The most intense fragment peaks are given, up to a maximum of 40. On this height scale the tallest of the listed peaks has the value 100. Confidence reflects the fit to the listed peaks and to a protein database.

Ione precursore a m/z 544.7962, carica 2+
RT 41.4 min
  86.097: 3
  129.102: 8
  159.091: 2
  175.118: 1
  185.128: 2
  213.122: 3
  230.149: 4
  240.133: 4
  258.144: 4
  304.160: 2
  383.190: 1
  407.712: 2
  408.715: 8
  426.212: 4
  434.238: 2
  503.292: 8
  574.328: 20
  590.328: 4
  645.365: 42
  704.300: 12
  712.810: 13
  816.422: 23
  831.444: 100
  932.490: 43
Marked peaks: {"imm. L/I": 86.097, "a2+": 129.102, "imm. W": 159.091, "y1+": 175.118, "AL internal": 185.128, "a3+": 230.149, "b3-H2O+": 240.133, "b3+": 258.144, "y8-NH3++": 407.712, "b4-H2O+": 426.212, "y5+": 503.292, "y6+": 574.328, "y7+": 645.365, "y8+": 831.444, "y9+": 932.490}
Leading candidate: GVTWAAGALSR (secure, 99%)
Modified residues: none
Formula: C48H77N15O14
Monoisotopic mass: 1087.5774 Da
Share of listed intensity explained: 78%
Residues the ladder does not order: G1-V2, G7-S10

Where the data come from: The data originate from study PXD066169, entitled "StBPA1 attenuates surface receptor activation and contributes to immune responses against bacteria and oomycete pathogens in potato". The sample originates from Solanum tuberosum. Experimental condition: material: recombinant protein (GST-StBPA) in vitro kinase reaction; treatment: MBP-StBAK1 kinase domain. The enzyme used for digestion was trypsin. The instrument was Q Exactive.